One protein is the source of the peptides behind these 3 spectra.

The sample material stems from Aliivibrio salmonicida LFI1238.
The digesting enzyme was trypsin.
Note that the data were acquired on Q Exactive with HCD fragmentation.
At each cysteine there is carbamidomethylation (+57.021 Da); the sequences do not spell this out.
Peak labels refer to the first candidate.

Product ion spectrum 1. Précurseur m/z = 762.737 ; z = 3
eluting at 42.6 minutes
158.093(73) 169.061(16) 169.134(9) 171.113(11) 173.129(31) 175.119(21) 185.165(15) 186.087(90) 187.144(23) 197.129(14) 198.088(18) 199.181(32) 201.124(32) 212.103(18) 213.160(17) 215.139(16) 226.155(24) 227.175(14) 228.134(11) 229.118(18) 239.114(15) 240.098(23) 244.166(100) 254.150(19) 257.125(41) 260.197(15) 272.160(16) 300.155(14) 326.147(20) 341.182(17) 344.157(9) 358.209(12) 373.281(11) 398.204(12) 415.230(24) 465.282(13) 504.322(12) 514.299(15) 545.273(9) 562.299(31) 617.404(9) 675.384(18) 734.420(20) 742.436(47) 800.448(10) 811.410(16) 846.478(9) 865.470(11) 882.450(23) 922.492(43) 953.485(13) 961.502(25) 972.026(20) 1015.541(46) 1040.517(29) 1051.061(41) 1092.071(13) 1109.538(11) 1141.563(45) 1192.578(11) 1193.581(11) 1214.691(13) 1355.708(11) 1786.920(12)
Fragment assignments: a2+ at 158.093, b2-NH3+ at 169.061, VI-CO internal at 185.165, b2+ at 186.087, II-CO internal at 199.181, DL-CO internal at 201.124, NP internal at 212.103, VI internal at 213.160, y2-H2O+ at 226.155, II internal at 227.175, DL internal at 229.118, b3-H2O+ at 239.114, b3-NH3+ at 240.098, y2+ at 244.166, b3+ at 257.125, b4-H2O+ at 326.147, y3-NH3+ at 341.182, b4+ at 344.157, y3+ at 358.209, y4-NH3+ at 398.204, y4+ at 415.230, y5-NH3+ at 545.273, y5+ at 562.299, y6+ at 675.384, y13++ at 742.436, y15++ at 865.470, y16++ at 922.492, y17++ at 972.026, y18++ at 1015.541, y19++ at 1051.061, y11+ at 1214.691
ID: NAASVNMDLRPTEVIIFGNPK (0.99)

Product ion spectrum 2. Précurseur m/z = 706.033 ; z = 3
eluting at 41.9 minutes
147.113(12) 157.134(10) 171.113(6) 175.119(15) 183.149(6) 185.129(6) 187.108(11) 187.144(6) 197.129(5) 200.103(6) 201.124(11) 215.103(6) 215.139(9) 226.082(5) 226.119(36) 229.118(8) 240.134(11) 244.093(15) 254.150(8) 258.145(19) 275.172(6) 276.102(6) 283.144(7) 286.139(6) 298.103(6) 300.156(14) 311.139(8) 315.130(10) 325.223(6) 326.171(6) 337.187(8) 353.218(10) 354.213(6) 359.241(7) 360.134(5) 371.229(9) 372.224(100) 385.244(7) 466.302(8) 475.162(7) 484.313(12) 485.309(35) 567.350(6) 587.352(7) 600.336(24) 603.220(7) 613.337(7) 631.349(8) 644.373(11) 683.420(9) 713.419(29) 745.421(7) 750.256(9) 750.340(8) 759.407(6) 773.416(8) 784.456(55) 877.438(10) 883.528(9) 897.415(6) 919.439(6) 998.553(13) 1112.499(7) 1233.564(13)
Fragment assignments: y1+ at 147.113, AI-CO internal at 157.134, VA internal at 171.113, AI internal at 185.129, DV-CO internal at 187.108, TL-CO internal at 187.144, TL-H2O internal at 197.129, AQ internal at 200.103, ID-CO internal at 201.124, DV internal at 215.103, TL internal at 215.139, PQ internal at 226.119, ID internal at 229.118, b3-H2O+ at 240.134, QD internal at 244.093, b3+ at 258.145, y2+ at 275.172, M(ox)Q internal at 276.102, DVA internal at 286.139, AID internal at 300.156, AQD internal at 315.130, DLP internal at 326.171, b4-H2O+ at 353.218, y3-H2O+ at 354.213, QCA internal at 360.134, b4+ at 371.229, y3+ at 372.224, GTLL internal at 385.244, b5-H2O+ at 466.302, CAQD internal at 475.162, b5+ at 484.313, y4+ at 485.309, b6-CH4SO+ at 567.350, y5+ at 600.336, b6-H2O+ at 613.337, b6+ at 631.349, y6+ at 713.419, b7+ at 759.407, y7+ at 784.456, y8+ at 883.528, b8+ at 919.439, y9+ at 998.553, b11+ at 1233.564
ID: VGTLLM(ox)QCAQDVAIDLPQK (0.99)

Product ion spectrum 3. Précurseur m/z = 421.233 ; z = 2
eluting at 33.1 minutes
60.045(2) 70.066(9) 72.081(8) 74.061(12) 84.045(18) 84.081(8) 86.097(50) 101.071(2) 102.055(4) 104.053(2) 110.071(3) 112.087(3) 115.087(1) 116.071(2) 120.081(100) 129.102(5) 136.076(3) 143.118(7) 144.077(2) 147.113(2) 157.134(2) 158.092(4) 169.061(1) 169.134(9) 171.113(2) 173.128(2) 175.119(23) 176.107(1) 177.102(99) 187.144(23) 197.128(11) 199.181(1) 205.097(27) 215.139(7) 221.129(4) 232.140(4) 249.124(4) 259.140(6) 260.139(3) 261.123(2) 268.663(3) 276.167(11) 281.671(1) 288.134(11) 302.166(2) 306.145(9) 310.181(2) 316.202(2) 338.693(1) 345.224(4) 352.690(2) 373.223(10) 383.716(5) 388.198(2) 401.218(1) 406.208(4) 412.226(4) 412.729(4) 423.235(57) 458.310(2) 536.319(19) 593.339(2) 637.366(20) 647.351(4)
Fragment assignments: imm T at 74.061, imm L/I at 86.097, imm R-NH3 at 112.087, imm F at 120.081, y1-NH3+ at 158.092, y1+ at 175.119, a2+ at 177.102, TL-CO internal at 187.144, TL-H2O internal at 197.128, b2+ at 205.097, TL internal at 215.139, FT-CO internal at 221.129, FT internal at 249.124, y2-NH3+ at 259.140, y4++ at 268.663, y2+ at 276.167, b3-H2O+ at 288.134, b3+ at 306.145, y5-H2O++ at 310.181, y6-H2O++ at 383.716, b4-H2O+ at 401.218, y3-NH3+ at 406.208, precursor-H2O++ at 412.226, y3+ at 423.235, y4+ at 536.319, y5+ at 637.366
ID: GFTLFTR (0.99)

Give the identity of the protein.
Exported protein (VSAL_II0512, B6ERD3).

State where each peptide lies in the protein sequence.
GFTLFTR (50-56), NAASVNMDLRPTEVIIFGNPK (62-82), VGTLLMQCAQDVAIDLPQK (83-101).

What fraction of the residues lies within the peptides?
Residue count: 47 covered of 152 total (31%).